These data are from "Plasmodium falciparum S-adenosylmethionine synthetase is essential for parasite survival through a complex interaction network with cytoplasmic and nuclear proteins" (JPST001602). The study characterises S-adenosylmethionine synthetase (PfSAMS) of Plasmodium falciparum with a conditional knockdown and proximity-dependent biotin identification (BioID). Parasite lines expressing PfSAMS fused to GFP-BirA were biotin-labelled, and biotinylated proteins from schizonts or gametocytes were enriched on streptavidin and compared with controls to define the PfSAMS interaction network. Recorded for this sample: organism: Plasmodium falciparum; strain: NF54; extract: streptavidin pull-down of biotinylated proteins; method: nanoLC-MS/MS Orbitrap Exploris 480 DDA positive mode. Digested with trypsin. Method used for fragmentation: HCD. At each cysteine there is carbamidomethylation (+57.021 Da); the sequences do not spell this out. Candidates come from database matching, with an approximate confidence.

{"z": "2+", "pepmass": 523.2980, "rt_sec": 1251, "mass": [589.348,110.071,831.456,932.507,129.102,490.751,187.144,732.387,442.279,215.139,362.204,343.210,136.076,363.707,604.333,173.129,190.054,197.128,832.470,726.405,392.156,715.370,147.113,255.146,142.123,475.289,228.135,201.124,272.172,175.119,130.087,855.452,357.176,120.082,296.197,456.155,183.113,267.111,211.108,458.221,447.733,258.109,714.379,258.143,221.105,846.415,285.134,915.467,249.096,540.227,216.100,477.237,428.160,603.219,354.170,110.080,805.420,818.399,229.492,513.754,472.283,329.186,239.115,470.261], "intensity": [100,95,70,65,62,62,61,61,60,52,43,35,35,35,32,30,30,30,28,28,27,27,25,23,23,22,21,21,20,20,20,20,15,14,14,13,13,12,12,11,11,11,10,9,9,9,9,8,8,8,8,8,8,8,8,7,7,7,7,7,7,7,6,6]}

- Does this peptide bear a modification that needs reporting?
  No, there is none to report.

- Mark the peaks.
  - 147.113: y1 +K
- 362.204: y3 +SQ
- 475.289: y4 +I
- 604.333: y5 +E
- 732.387: y6 +Q
- 831.456: y7 +V
- 932.507: y8 +T
- 215.139: b2 +IT
- 129.102: y1-18
- 130.087: y1-17
- 258.143: y2-17
- 714.379: y6-18
- 715.370: y6-17
- 197.128: b2-18
- 296.197: b3-18
- 187.144: a2
- 357.176: internal VQE
- 470.261: internal VQEI

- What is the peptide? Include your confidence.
  1. ITVQEISQK, probability 0.99

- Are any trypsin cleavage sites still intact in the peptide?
  Count: 0.

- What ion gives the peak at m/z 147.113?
  m/z 147.113 = y1; the last residue (K), charge 1+.

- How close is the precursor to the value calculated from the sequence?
  Calculation gives m/z 523.2980, hence an error of -0.1 ppm.

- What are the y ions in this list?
  y1, y3, y4, y5, y6, y7 and y8.